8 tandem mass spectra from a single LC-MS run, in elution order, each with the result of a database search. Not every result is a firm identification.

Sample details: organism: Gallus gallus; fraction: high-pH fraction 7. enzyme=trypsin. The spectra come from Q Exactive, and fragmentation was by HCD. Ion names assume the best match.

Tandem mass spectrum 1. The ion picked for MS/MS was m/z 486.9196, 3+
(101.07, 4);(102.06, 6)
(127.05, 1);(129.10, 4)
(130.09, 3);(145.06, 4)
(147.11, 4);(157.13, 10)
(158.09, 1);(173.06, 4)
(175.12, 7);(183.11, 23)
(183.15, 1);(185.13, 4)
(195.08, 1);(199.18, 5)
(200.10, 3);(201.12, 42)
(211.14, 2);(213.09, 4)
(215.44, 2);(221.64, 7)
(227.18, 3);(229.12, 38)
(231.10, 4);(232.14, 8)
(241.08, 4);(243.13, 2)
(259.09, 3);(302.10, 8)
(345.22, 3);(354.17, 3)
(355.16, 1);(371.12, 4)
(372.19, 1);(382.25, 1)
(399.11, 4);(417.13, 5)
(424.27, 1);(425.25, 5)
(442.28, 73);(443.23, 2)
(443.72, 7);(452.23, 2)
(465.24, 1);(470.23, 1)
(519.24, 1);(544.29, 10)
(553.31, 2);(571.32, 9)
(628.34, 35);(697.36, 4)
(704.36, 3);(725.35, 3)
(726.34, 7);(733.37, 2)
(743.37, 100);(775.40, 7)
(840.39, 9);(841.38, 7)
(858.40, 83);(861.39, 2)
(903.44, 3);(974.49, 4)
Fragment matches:
147.11 → y1
519.24 → y4
704.36 → y5
775.40 → y6
903.44 → y7
452.23 → y7^2+
974.49 → y8
544.29 → y9^2+
259.09 → b2
129.10 → y1-18
130.09 → y1-17
372.19 → y3-18
443.23 → y7-18^2+
443.72 → y7-17^2+
241.08 → b2-18
354.17 → b3-18
102.06 → a1
231.10 → a2
101.07 → imm Q
ID: EEILAQAK(cam)ENEK - 0.40 or SILHYTDGEIPGR at M+1 - 0.30 or anything else - 0.30

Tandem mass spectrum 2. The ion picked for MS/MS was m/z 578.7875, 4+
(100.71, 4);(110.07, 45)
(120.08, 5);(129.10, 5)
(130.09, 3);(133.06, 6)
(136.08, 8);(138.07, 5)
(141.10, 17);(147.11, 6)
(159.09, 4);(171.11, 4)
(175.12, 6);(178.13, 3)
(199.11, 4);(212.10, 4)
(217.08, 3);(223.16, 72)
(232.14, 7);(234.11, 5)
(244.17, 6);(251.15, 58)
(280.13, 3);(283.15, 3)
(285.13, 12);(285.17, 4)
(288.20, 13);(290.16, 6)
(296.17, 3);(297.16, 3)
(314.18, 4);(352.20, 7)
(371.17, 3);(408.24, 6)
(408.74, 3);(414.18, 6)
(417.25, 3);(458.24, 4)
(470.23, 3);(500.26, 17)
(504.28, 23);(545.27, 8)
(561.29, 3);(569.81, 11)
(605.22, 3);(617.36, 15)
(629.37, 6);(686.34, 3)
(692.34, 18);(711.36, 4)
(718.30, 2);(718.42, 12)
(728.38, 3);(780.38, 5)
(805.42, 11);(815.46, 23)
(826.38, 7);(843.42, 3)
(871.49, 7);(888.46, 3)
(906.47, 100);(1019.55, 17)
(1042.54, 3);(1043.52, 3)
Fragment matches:
175.12 → y1
232.14 → y2
458.24 → y4
545.27 → y5
692.34 → y6
805.42 → y7
906.47 → y8
1019.55 → y9
569.81 → y10-18^2+
352.20 → int. HIT
110.07 → imm H
120.08 → imm F
136.08 → imm Y
ID: M(ox)SRGSGAGYDRHITIFSPEGR at M+2 - 0.90
PTMs: oxidation on M1 | Elemental formula: C97H152N32O32S

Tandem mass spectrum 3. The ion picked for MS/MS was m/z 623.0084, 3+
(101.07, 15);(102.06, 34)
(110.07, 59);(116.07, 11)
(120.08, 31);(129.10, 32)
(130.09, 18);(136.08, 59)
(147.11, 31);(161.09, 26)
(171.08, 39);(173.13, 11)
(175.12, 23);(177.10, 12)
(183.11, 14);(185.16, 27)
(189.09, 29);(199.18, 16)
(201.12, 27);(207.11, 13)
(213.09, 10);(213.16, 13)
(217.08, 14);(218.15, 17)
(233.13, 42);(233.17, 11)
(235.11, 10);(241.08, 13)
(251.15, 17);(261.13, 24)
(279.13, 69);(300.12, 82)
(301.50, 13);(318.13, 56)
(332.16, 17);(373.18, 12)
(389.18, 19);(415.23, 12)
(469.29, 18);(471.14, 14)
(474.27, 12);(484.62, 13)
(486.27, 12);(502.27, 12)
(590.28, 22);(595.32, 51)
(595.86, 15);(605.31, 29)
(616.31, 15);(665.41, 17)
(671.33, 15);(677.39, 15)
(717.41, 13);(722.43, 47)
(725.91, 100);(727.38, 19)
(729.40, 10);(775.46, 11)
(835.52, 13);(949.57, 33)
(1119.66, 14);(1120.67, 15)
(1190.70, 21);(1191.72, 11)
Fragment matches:
147.11 → y1
469.29 → y3
665.41 → y5
722.43 → y6
835.52 → y7
949.57 → y8
1119.66 → y10
1190.70 → y11
595.86 → y11^2+
677.39 → y12^2+
725.91 → y13^2+
775.46 → y14^2+
189.09 → b2
318.13 → b3
129.10 → y1-18
130.09 → y1-17
717.41 → y13-17^2+
171.08 → b2-18
300.12 → b3-18
161.09 → a2
207.11 → int. YA-28
217.08 → int. SE
233.13 → int. PY-28
235.11 → int. YA
261.13 → int. PY
332.16 → int. PYA
389.18 → int. PYAG
502.27 → int. PYAGI
616.31 → int. PYAGIN
102.06 → imm E
110.07 → imm H
136.08 → imm Y
1120.67 → y10 13C
ID: TSEVPYAGINIGPVHK(cam)K - 0.50 or TSEVPYAGINIGPVH(cam)KK - 0.25 or anything else - 0.25

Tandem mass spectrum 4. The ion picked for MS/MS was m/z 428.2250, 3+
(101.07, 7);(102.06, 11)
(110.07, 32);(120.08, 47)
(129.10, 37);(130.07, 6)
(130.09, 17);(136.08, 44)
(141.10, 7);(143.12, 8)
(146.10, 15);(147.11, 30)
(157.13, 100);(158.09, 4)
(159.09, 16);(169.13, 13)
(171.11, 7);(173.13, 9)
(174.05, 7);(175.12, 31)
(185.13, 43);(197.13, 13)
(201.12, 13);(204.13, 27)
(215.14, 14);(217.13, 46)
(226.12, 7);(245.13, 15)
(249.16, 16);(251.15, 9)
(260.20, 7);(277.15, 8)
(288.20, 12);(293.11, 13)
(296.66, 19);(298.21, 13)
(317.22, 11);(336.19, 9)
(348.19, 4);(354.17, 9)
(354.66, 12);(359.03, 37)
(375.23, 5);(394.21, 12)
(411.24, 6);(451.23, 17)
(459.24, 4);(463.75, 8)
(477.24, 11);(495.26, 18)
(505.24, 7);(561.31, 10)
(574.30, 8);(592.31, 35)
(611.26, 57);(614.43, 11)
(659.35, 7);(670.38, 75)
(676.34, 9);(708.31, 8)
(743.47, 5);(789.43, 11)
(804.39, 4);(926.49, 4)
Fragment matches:
147.11 → y1
394.21 → y3
495.26 → y4
592.31 → y5
296.66 → y5^2+
185.13 → b2
298.21 → b3
129.10 → y1-18
130.09 → y1-17
574.30 → y5-18
804.39 → y7-18
157.13 → a2
348.19 → int. ALY
102.06 → imm E
136.08 → imm Y
159.09 → imm W
ID: IALYETPTGW(kyn)K - 0.85 or anything else - 0.15
PTMs: oxidation to kynurenine on W10 | Elemental formula: C60H91N13O18

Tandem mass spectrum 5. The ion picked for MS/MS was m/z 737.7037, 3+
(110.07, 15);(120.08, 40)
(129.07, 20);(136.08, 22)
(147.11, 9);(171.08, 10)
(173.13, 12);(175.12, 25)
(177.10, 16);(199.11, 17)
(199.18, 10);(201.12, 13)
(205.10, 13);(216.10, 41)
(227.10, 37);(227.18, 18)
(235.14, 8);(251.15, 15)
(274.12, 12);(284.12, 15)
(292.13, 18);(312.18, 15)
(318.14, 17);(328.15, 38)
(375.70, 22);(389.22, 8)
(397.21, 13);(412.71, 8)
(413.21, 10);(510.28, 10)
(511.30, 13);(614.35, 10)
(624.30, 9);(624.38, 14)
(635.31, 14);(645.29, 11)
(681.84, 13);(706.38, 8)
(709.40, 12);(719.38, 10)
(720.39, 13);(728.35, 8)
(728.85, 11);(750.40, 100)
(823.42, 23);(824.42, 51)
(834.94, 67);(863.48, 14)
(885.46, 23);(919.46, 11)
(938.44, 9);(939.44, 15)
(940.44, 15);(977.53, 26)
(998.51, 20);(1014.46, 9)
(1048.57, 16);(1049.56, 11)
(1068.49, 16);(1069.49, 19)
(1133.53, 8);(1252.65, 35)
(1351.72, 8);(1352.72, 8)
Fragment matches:
175.12 → y1
312.18 → y2
750.40 → y6
375.70 → y6^2+
863.48 → y7
977.53 → y8
1048.57 → y9
1252.65 → y11
1351.72 → y12
834.94 → y15^2+
885.46 → y16^2+
998.51 → y18^2+
216.10 → b2
177.10 → int. GF-28
199.11 → int. TP
205.10 → int. GF
227.10 → int. PE
318.14 → int. PGY
328.15 → int. PET
645.29 → int. PETPGY
110.07 → imm H
120.08 → imm F
136.08 → imm Y
1352.72 → y12 13C
ID: TNPETPGYVGFANLPNQVHR - 0.99
PTMs: none | Elemental formula: C98H147N29O30 | Specificity: one end was not made by the enzyme

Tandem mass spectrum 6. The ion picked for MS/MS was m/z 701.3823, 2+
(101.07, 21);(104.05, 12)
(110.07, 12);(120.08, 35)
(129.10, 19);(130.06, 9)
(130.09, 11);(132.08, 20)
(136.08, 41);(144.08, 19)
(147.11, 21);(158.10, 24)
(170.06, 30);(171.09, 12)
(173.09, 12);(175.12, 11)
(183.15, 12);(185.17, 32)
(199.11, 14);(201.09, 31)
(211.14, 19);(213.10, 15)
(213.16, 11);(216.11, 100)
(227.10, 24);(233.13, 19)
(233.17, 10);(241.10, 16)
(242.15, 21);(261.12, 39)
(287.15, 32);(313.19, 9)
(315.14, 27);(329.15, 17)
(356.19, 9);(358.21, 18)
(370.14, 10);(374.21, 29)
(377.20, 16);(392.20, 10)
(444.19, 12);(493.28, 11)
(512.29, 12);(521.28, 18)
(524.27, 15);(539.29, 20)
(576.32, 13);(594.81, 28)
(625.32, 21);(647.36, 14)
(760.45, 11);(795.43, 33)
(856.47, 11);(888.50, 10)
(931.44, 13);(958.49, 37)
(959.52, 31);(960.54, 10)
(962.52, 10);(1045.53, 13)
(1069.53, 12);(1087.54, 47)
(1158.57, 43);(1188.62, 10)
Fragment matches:
147.11 → y1
392.20 → y3
576.32 → y5
647.36 → y6
760.45 → y7
888.50 → y8
959.52 → y9
201.09 → b2
129.10 → y1-18
130.09 → y1-17
261.12 → y2-17
173.09 → a2
101.07 → imm Q
104.05 → imm M
ID: AELQAQLAALNMK at M+1 - 0.98
PTMs: none | Elemental formula: C60H105N17O19S | Protein's organism: Gallus gallus

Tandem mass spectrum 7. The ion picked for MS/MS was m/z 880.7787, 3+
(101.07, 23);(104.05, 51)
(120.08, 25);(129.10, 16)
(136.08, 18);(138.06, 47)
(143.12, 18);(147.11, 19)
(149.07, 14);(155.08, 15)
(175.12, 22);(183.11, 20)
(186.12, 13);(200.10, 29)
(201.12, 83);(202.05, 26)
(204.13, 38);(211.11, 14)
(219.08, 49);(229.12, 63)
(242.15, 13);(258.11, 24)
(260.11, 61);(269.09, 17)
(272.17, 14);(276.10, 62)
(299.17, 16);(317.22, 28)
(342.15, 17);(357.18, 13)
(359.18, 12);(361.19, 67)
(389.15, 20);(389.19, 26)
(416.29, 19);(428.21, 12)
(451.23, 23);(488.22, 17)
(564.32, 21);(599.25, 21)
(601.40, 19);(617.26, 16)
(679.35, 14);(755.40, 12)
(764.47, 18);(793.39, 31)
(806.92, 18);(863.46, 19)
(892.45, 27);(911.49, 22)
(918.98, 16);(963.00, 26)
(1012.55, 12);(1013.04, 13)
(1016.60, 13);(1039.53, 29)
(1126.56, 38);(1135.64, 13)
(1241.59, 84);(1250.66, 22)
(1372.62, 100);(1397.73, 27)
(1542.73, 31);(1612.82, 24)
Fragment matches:
147.11 → y1
204.13 → y2
317.22 → y3
416.29 → y4
601.40 → y5
764.47 → y6
1135.64 → y9
1250.66 → y10
1397.73 → y11
1612.82 → y13
806.92 → y13^2+
863.46 → y14^2+
963.00 → y16^2+
1012.55 → y17^2+
229.12 → b2
488.22 → b4
617.26 → b5
129.10 → y1-18
186.12 → y2-18
918.98 → y15-17^2+
211.11 → b2-18
342.15 → b3-18
599.25 → b5-18
201.12 → a2
299.17 → int. VAQ
357.18 → int. QEV
359.18 → int. VMQ
389.15 → int. MQE
428.21 → int. QEVA
101.07 → imm Q
104.05 → imm M
120.08 → imm F
136.08 → imm Y
ID: EVMQEVAQLSQFDEELYK(cam)VIGK - 0.90
PTMs: carbamidomethylation on K18 | Elemental formula: C117H186N28O39S

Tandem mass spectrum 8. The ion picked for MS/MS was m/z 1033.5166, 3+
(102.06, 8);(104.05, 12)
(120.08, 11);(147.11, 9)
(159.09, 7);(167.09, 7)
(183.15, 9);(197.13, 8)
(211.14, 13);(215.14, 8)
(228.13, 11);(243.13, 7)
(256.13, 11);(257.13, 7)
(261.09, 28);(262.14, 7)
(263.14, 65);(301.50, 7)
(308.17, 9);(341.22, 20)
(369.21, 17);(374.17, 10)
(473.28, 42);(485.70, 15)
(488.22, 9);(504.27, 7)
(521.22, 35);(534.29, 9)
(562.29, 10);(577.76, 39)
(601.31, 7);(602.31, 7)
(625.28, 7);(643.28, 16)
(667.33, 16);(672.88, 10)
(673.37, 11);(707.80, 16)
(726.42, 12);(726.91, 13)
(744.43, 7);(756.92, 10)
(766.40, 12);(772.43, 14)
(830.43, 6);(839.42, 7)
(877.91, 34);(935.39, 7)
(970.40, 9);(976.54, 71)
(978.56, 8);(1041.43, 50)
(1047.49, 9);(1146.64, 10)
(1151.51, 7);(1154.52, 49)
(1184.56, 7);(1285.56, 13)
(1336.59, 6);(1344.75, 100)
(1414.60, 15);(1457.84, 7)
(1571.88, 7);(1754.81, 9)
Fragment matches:
147.11 → y1
262.14 → y2
504.27 → y4
667.33 → y5
766.40 → y6
976.54 → y8
1146.64 → y10
1344.75 → y12
672.88 → y12^2+
1457.84 → y13
1571.88 → y14
308.17 → b2
625.28 → b5
970.40 → b8
485.70 → b8^2+
1041.43 → b9
521.22 → b9^2+
1154.52 → b10
577.76 → b10^2+
1285.56 → b11
643.28 → b11^2+
1414.60 → b12
707.80 → b12^2+
1754.81 → b15
877.91 → b15^2+
167.09 → a1
183.15 → int. LP-28
211.14 → int. LP
215.14 → int. LE-28
228.13 → int. LN
243.13 → int. LE
256.13 → int. PTG
261.09 → int. ME
263.14 → int. VY
341.22 → int. LNL
369.21 → int. LPTG
374.17 → int. IME
473.28 → int. PIVY
488.22 → int. MELN
102.06 → imm E
104.05 → imm M
ID: H(cam)LEGMSEEAIMELNLPTGIPIVYELDK - 0.65 or anything else - 0.35